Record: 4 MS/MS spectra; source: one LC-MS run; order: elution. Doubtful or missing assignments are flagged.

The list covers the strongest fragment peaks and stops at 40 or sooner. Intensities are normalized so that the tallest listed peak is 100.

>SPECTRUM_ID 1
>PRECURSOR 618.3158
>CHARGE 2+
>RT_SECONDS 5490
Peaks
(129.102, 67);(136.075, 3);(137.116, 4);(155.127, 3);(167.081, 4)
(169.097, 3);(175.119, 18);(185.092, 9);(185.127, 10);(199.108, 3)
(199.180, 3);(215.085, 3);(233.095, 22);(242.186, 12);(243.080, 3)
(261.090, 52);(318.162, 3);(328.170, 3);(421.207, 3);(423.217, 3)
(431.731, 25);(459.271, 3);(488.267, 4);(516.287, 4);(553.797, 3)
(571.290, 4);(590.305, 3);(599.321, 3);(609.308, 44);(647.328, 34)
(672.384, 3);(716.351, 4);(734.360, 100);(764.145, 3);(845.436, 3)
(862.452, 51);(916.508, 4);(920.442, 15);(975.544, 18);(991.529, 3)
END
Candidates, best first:
1) EMIKSGMNVAR: confident, 99%
Precursor neutral mass: 1234.617 Da
Ion assignments: 734.360 y7; 261.090 b2; 862.452 y8; 609.308 prec-H2O++; 647.328 y6; 431.731 y8++; 233.095 a2; 975.544 y9; 175.119 y1; 242.186 internal-IK; 571.290 b5-H2O; 488.267 y9++; 716.351 y7-H2O; 845.436 y8-NH3; 423.217 y8-NH3++; 590.305 y5; 553.797 y10++; 459.271 y4; 243.080 b2-H2O

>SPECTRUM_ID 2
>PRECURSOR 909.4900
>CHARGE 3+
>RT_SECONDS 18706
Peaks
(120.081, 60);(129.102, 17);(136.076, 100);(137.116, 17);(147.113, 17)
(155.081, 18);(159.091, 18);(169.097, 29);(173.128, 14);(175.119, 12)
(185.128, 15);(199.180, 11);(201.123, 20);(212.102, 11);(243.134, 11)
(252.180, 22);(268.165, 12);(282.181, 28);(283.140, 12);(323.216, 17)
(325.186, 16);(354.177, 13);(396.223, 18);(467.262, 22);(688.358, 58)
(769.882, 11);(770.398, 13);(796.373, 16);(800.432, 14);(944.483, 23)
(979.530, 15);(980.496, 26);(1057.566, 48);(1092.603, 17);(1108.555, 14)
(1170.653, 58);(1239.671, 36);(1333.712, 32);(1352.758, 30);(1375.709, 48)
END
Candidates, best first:
1) QVEHPLLSGLLYPGLQALDEEYLK at M+1: fairly confident, 85%
Precursor neutral mass: 2725.448 Da (M+1 peak)
Ion assignments: 136.076 Y immonium; 688.358 y12++; 1170.653 b11-NH3; 1057.566 b10-NH3; 1375.709 y12; 1333.712 b12-NH3; 980.496 y8; 944.483 b9-NH3; 467.262 internal-PGLQA; 201.123 internal-LS; 396.223 internal-PGLQ; 155.081 internal-PG; 129.102 y1-H2O; 147.113 y1; 796.373 y6; 185.128 internal-AL; 800.432 b7-NH3; 173.128 internal-LS-CO; 1108.555 y9; 268.165 internal-PGL

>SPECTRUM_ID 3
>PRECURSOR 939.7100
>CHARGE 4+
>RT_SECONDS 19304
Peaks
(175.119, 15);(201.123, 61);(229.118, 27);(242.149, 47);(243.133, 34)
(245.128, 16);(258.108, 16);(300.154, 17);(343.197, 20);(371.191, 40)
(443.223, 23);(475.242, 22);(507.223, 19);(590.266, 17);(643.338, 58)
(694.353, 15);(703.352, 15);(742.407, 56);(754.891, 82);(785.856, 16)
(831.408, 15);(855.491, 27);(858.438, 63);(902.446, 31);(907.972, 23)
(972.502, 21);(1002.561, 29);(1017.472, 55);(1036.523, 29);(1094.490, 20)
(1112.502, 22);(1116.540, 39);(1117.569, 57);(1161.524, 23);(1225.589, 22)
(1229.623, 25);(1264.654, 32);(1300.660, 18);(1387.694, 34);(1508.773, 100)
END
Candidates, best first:
1) EVAETSMHNLLETDIEQVSQLSALVDAQLDYHR at M+1: leaning, 80%
2) EVAETSMHNLLETDIEQ(deam)VSQLSALVDAQLDYHR: doubtful, 10%
Precursor neutral mass: 3754.811 Da (M+1 peak)
Ion assignments, taking the likeliest candidate: 858.438 y15++; 201.123 a2; 1017.472 y8; 242.149 internal-QL; 371.191 internal-IEQ; 1116.540 y9; 243.133 internal-LE; 1387.694 y12; 902.446 y7; 1036.523 y18++; 229.118 b2; 1229.623 y10; 907.972 y16++; 443.223 internal-QVSQ; 475.242 y3; 1225.589 b11; 1112.502 b10; 1094.490 b10-H2O; 1300.660 y11; 590.266 y4; 300.154 b3; 258.108 internal-EQ; 785.856 b14++; 694.353 y12++; 175.119 y1; 703.352 y5; 831.408 y6

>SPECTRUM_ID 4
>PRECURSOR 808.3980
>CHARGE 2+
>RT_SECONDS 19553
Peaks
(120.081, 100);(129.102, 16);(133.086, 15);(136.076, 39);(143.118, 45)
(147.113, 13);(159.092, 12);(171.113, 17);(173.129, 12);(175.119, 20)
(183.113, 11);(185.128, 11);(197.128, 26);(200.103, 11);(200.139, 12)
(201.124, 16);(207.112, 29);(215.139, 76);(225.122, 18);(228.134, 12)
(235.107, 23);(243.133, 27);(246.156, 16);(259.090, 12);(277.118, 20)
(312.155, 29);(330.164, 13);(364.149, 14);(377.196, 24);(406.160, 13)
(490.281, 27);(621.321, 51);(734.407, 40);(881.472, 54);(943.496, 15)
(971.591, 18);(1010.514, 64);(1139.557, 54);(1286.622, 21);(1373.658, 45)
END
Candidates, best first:
1) Q(deam)LSFEEFIMLMAR: confident, 99%
Precursor neutral mass: 1614.781 Da
Ion assignments: 120.081 F immonium; 215.139 a2; 1010.514 y8; 881.472 y7; 1139.557 y9; 621.321 y5; 1373.658 y11; 734.407 y6; 207.112 internal-SF-CO; 312.155 b3-H2O; 490.281 y4; 243.133 b2; 377.196 y3; 235.107 internal-SF; 1286.622 y10; 277.118 internal-FE; 175.119 y1; 225.122 b2-H2O; 246.156 y2; 201.124 internal-LS; 364.149 internal-SFE; 330.164 b3; 406.160 internal-FEE; 259.090 internal-EE; 173.129 internal-LS-CO; 183.113 internal-LS-H2O

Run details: The sample is from Homo sapiens. Experimental condition: material: cells. Digestion enzyme: trypsin. MS2 fragmentation method: HCD.